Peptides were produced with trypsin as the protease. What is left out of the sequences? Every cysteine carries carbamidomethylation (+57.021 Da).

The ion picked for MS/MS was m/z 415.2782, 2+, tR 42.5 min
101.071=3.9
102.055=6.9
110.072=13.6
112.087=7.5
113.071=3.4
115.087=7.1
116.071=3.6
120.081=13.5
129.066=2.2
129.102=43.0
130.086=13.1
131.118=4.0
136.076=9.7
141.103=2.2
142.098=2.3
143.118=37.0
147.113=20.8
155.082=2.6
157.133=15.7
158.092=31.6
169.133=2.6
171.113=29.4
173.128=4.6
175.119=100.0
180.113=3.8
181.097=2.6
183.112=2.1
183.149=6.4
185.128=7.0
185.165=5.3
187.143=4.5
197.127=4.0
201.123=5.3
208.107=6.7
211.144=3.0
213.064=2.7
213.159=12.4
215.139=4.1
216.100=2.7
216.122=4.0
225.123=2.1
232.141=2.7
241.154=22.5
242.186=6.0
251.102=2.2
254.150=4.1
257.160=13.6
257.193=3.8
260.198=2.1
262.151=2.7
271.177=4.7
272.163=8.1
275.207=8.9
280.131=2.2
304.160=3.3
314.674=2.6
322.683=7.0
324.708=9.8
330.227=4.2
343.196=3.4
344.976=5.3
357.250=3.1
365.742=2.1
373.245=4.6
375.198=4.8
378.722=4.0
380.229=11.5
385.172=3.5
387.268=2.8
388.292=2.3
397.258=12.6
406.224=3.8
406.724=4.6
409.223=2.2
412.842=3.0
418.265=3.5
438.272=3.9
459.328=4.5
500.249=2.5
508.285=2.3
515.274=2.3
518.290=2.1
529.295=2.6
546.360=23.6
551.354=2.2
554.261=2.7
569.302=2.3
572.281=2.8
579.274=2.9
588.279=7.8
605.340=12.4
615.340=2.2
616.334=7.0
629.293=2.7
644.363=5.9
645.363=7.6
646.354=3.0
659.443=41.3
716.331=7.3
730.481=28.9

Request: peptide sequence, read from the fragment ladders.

Neutral precursor mass: 828.542 Da, from m/z 415.2782 at charge 2+.

y series, read from the C-terminus, starting from water plus a proton (19.018):
y1 147.113: +128.095 = K
y2 275.207: +128.094 = K
y3 388.292: +113.085 = L/I
y4 459.328: +71.036 = A
y5 546.360: +87.032 = S
y6 659.443: +113.083 = L/I
y7 730.481: +71.038 = A
End of the y ladder to MH+: 99.07 = V

The matching sequence is VALSALKK, which has a calculated mass of 828.543 Da. Note that the steps do not separate L from I.

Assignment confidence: 0.99
Identified fragments:
147.113  y1
275.207  y2
388.292  y3
459.328  y4
546.360  y5
659.443  y6
330.227  y6 2+
730.481  y7
365.742  y7 2+
171.113  b2
129.102  y1-H2O
130.086  y1-NH3
143.118  a2
343.196  internal-ALSA